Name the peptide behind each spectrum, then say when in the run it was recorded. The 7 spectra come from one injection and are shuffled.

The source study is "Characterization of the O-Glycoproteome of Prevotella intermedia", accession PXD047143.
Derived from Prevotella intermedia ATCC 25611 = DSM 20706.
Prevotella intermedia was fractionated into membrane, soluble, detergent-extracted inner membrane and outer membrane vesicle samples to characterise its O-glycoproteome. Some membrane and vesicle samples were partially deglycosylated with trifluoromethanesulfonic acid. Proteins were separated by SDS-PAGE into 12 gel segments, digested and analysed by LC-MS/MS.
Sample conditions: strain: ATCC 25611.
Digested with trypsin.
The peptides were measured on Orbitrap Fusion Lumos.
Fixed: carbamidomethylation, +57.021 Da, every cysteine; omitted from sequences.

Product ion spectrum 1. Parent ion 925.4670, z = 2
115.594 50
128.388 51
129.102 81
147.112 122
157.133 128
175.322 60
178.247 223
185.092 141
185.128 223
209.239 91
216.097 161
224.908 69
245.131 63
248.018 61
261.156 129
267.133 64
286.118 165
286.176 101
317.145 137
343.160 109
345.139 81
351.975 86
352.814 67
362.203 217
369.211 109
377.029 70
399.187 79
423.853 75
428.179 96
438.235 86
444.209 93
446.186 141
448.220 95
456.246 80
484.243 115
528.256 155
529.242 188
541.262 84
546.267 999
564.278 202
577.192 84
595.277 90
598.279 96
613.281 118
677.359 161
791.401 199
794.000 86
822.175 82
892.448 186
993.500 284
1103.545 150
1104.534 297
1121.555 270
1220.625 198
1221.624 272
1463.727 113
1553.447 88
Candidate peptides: {"LATTNEVQTTNLW(+15.99)TNK": "90%"}
Matched peaks:
115.594 50 ?
128.388 51 ?
129.102 81 y1-H2O
147.112 122 y1
157.133 128 a2
175.322 60 ?
178.247 223 ?
185.092 141 ?
185.128 223 b2
209.239 91 ?
216.097 161 int TN
224.908 69 ?
245.131 63 ?
248.018 61 ?
261.156 129 y2
267.133 64 ?
286.118 165 ?
286.176 101 b3
317.145 137 int TTN
343.160 109 int NEV
345.139 81 int TNE
351.975 86 ?
352.814 67 ?
362.203 217 y3
369.211 109 b4-H2O
377.029 70 ?
399.187 79 ?
423.853 75 ?
428.179 96 ?
438.235 86 ?
444.209 93 int TNEV
446.186 141 int TTNE
448.220 95 ?
456.246 80 ?
484.243 115 b5-NH3
528.256 155 ?
529.242 188 ?
541.262 84 ?
546.267 999 y4-H2O
564.278 202 y4
577.192 84 ?
595.277 90 ?
598.279 96 ?
613.281 118 b6-NH3
677.359 161 y5
791.401 199 y6
794.000 86 ?
822.175 82 ?
892.448 186 y7
993.500 284 y8
1103.545 150 y9-H2O
1104.534 297 y9-NH3
1121.555 270 y9
1220.625 198 y10
1221.624 272 y10 13C
1463.727 113 y12
1553.447 88 ?
RT (min): 32.1

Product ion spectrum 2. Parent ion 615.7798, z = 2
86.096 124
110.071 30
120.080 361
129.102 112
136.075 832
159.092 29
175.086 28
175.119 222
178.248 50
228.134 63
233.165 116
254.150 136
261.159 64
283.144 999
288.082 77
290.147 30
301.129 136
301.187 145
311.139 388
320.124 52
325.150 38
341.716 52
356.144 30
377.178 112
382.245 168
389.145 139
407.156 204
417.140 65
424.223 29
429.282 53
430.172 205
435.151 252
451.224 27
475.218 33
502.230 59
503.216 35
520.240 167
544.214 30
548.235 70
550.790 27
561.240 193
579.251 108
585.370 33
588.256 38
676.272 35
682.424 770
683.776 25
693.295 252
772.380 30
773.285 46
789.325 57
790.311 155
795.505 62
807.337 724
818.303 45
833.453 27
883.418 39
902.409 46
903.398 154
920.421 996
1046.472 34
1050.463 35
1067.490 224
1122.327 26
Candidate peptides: {"YFLNNW(+15.99)SDR": "90%"}
Matched peaks:
86.096 124 imm(L/I)
110.071 30 ?
120.080 361 imm(F)
129.102 112 ?
136.075 832 imm(Y)
159.092 29 imm(W)
175.086 28 ?
175.119 222 y1
178.248 50 ?
228.134 63 int LN
233.165 116 int FL-CO
254.150 136 ?
261.159 64 int FL
283.144 999 a2
288.082 77 ?
290.147 30 y2
301.129 136 ?
301.187 145 ?
311.139 388 b2
320.124 52 ?
325.150 38 ?
341.716 52 ?
356.144 30 ?
377.178 112 y3
382.245 168 ?
389.145 139 ?
407.156 204 ?
417.140 65 ?
424.223 29 b3
429.282 53 ?
430.172 205 ?
435.151 252 ?
451.224 27 ?
475.218 33 ?
502.230 59 ?
503.216 35 ?
520.240 167 ?
544.214 30 ?
548.235 70 ?
550.790 27 ?
561.240 193 y4-H2O
579.251 108 y4
585.370 33 ?
588.256 38 ?
676.272 35 y5-NH3
682.424 770 ?
683.776 25 ?
693.295 252 y5
772.380 30 ?
773.285 46 ?
789.325 57 y6-H2O
790.311 155 y6-NH3
795.505 62 ?
807.337 724 y6
818.303 45 ?
833.453 27 ?
883.418 39 ?
902.409 46 y7-H2O
903.398 154 y7-NH3
920.421 996 y7
1046.472 34 ?
1050.463 35 y8-NH3
1067.490 224 y8
1122.327 26 ?
RT (min): 36.5

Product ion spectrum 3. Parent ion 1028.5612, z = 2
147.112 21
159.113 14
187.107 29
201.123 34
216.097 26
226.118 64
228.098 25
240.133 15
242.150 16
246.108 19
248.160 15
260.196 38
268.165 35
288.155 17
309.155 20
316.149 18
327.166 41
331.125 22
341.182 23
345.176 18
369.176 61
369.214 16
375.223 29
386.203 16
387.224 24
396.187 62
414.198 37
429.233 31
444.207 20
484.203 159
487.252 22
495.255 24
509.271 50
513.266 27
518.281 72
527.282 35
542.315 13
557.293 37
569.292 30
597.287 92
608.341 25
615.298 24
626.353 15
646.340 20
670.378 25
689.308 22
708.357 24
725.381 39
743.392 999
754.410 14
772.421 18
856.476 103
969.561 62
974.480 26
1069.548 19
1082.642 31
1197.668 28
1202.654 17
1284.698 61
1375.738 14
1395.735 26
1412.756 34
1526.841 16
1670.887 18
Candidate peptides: {"VSVTGSIQSDILIPQE(+14.02)DLK": "90%"}
Matched peaks:
147.112 21 y1
159.113 14 a2
187.107 29 b2
201.123 34 int VT
216.097 26 int QS
226.118 64 int PQ
228.098 25 int TGS-H2O
240.133 15 ?
242.150 16 int IQ
246.108 19 int TGS
248.160 15 ?
260.196 38 y2
268.165 35 b3-H2O
288.155 17 int SVT
309.155 20 ?
316.149 18 int SDI
327.166 41 ?
331.125 22 int QSD
341.182 23 ?
345.176 18 int SVTG
369.176 61 int PQE(+14.02)
369.214 16 b4-H2O
375.223 29 y3
386.203 16 int GSIQ
387.224 24 b4
396.187 62 ?
414.198 37 ?
429.233 31 int SDIL
444.207 20 int IQSD
484.203 159 int PQE(+14.02)D
487.252 22 ?
495.255 24 ?
509.271 50 ?
513.266 27 b6-H2O
518.281 72 y4
527.282 35 ?
542.315 13 ?
557.293 37 ?
569.292 30 ?
597.287 92 int PQE(+14.02)DL
608.341 25 ?
615.298 24 ?
626.353 15 b7-H2O
646.340 20 y5
670.378 25 ?
689.308 22 ?
708.357 24 ?
725.381 39 y6-H2O
743.392 999 y6
754.410 14 b8-H2O
772.421 18 b8
856.476 103 y7
969.561 62 y8
974.480 26 b10
1069.548 19 b11-H2O
1082.642 31 y9
1197.668 28 y10
1202.654 17 ?
1284.698 61 y11
1375.738 14 ?
1395.735 26 y12-NH3
1412.756 34 y12
1526.841 16 ?
1670.887 18 ?
RT (min): 50.7

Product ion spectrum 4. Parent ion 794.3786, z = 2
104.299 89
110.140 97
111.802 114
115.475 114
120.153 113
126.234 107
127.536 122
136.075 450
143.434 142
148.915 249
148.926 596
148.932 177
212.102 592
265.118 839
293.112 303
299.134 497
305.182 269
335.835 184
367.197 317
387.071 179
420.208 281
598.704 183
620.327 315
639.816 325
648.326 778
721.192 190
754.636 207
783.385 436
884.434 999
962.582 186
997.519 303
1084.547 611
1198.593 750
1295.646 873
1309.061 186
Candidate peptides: {"YEPNSLTYTVN(+0.98)SAK": "99%"}
Matched peaks:
104.299 89 ?
110.140 97 ?
111.802 114 ?
115.475 114 ?
120.153 113 ?
126.234 107 ?
127.536 122 ?
136.075 450 imm(Y)
143.434 142 ?
148.915 249 ?
148.926 596 ?
148.932 177 ?
212.102 592 int PN
265.118 839 a2
293.112 303 b2
299.134 497 int PNS
305.182 269 y3
335.835 184 ?
367.197 317 ?
387.071 179 ?
420.208 281 y4
598.704 183 ?
620.327 315 y6
639.816 325 y12-NH3++
648.326 778 y12++
721.192 190 ?
754.636 207 ?
783.385 436 y7
884.434 999 y8
962.582 186 ?
997.519 303 y9
1084.547 611 y10
1198.593 750 y11
1295.646 873 y12
1309.061 186 ?
RT (min): 34.7

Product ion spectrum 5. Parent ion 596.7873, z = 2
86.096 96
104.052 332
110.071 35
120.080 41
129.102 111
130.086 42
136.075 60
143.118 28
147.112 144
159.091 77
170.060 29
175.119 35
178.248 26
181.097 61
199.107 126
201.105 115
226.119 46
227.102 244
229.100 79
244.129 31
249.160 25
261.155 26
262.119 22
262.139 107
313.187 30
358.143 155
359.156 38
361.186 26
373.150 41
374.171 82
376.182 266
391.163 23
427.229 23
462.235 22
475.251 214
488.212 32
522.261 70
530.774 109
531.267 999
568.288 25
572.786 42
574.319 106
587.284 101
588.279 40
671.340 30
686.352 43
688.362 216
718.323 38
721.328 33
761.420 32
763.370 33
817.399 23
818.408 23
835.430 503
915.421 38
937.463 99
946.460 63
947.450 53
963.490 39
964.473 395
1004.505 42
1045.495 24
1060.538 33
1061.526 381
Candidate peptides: {"MPQ(+0.98)FNVVNDK": "99%"}
Matched peaks:
86.096 96 ?
104.052 332 imm(M)
110.071 35 ?
120.080 41 imm(F)
129.102 111 y1-H2O
130.086 42 y1-NH3
136.075 60 ?
143.118 28 ?
147.112 144 y1
159.091 77 ?
170.060 29 ?
175.119 35 ?
178.248 26 ?
181.097 61 ?
199.107 126 int PQ(+0.98)-CO
201.105 115 a2
226.119 46 ?
227.102 244 int PQ(+0.98)
229.100 79 b2
244.129 31 y2-H2O
249.160 25 ?
261.155 26 ?
262.119 22 int FN
262.139 107 y2
313.187 30 int NVV
358.143 155 b3
359.156 38 y3-NH3
361.186 26 int FNV
373.150 41 ?
374.171 82 int PQ(+0.98)F
376.182 266 y3
391.163 23 int Q(+0.98)FN
427.229 23 int NVVN
462.235 22 ?
475.251 214 y4
488.212 32 int PQ(+0.98)FN
522.261 70 y9-H2O++
530.774 109 ?
531.267 999 y9++
568.288 25 ?
572.786 42 ?
574.319 106 y5
587.284 101 int PQ(+0.98)FNV
588.279 40 prec-NH3++
671.340 30 y6-NH3
686.352 43 int PQ(+0.98)FNVV
688.362 216 y6
718.323 38 b6
721.328 33 ?
761.420 32 ?
763.370 33 ?
817.399 23 b7
818.408 23 y7-NH3
835.430 503 y7
915.421 38 ?
937.463 99 ?
946.460 63 y8-H2O
947.450 53 y8-NH3
963.490 39 ?
964.473 395 y8
1004.505 42 ?
1045.495 24 ?
1060.538 33 ?
1061.526 381 y9
RT (min): 36.0

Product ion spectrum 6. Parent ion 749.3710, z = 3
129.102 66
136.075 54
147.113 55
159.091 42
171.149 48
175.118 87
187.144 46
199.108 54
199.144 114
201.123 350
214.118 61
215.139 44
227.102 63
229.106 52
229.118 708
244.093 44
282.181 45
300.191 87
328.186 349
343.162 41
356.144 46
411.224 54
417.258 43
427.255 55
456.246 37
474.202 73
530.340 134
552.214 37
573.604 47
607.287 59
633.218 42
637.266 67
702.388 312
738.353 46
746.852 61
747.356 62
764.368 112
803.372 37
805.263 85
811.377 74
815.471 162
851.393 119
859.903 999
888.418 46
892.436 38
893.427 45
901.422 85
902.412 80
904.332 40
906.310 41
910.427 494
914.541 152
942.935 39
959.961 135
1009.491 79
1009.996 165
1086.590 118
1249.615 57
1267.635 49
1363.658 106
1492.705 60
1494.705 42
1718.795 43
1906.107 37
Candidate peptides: {"VEVVTPEENM(+31.99)GDVIGDLNKR": "90%"}
Matched peaks:
129.102 66 ?
136.075 54 ?
147.113 55 ?
159.091 42 ?
171.149 48 int VV-CO
175.118 87 y1
187.144 46 ?
199.108 54 int TP
199.144 114 int VV
201.123 350 a2
214.118 61 ?
215.139 44 ?
227.102 63 int PE
229.106 52 ?
229.118 708 b2
244.093 44 int EN
282.181 45 ?
300.191 87 a3
328.186 349 b3
343.162 41 int DLN
356.144 46 int PEE
411.224 54 ?
417.258 43 y3
427.255 55 b4
456.246 37 ?
474.202 73 ?
530.340 134 y4
552.214 37 ?
573.604 47 ?
607.287 59 ?
633.218 42 int PEENM(+31.99)
637.266 67 ?
702.388 312 y6
738.353 46 ?
746.852 61 y13++
747.356 62 y13++ 13C
764.368 112 ?
803.372 37 ?
805.263 85 ?
811.377 74 y14++
815.471 162 y7
851.393 119 y15-NH3++
859.903 999 y15++
888.418 46 ?
892.436 38 ?
893.427 45 ?
901.422 85 y16-H2O++
902.412 80 ?
904.332 40 ?
906.310 41 ?
910.427 494 y16++
914.541 152 y8
942.935 39 ?
959.961 135 y17++
1009.491 79 y18++
1009.996 165 y18++ 13C
1086.590 118 y10
1249.615 57 y11
1267.635 49 ?
1363.658 106 y12
1492.705 60 y13
1494.705 42 ?
1718.795 43 y15
1906.107 37 ?
RT (min): 38.8

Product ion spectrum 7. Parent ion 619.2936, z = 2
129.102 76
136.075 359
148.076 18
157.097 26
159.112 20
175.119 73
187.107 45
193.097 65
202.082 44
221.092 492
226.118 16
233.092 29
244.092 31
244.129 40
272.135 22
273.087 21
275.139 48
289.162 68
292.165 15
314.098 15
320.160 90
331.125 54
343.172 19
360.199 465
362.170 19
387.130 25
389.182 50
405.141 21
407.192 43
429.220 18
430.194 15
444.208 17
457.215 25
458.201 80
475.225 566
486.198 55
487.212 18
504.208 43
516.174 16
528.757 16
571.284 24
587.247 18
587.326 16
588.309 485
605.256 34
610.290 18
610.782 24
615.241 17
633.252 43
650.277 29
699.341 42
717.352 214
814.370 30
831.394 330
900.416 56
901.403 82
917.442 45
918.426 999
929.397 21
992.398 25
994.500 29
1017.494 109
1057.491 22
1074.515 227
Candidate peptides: {"YGVSNELN(+0.98)ANR": "99%"}
Matched peaks:
129.102 76 int GV-CO
136.075 359 imm(Y)
148.076 18 ?
157.097 26 int GV
159.112 20 int VS-CO
175.119 73 y1
187.107 45 int VS
193.097 65 a2
202.082 44 int SN
221.092 492 b2
226.118 16 int GVS-H2O
233.092 29 ?
244.092 31 int NE
244.129 40 int GVS
272.135 22 y2-NH3
273.087 21 ?
275.139 48 ?
289.162 68 y2
292.165 15 a3
314.098 15 ?
320.160 90 b3
331.125 54 int SNE
343.172 19 y3-NH3
360.199 465 y3
362.170 19 ?
387.130 25 ?
389.182 50 b4-H2O
405.141 21 ?
407.192 43 b4
429.220 18 ?
430.194 15 int VSNE
444.208 17 int SNEL
457.215 25 y4-H2O
458.201 80 y4-NH3
475.225 566 y4
486.198 55 ?
487.212 18 ?
504.208 43 b5-NH3
516.174 16 ?
528.757 16 y10-H2O++
571.284 24 y5-NH3
587.247 18 ?
587.326 16 ?
588.309 485 y5
605.256 34 ?
610.290 18 prec-H2O++
610.782 24 prec-NH3++
615.241 17 ?
633.252 43 b6-NH3
650.277 29 b6
699.341 42 y6-H2O
717.352 214 y6
814.370 30 y7-NH3
831.394 330 y7
900.416 56 y8-H2O
901.403 82 y8-NH3
917.442 45 ?
918.426 999 y8
929.397 21 ?
992.398 25 ?
994.500 29 ?
1017.494 109 y9
1057.491 22 y10-NH3
1074.515 227 y10
RT (min): 28.5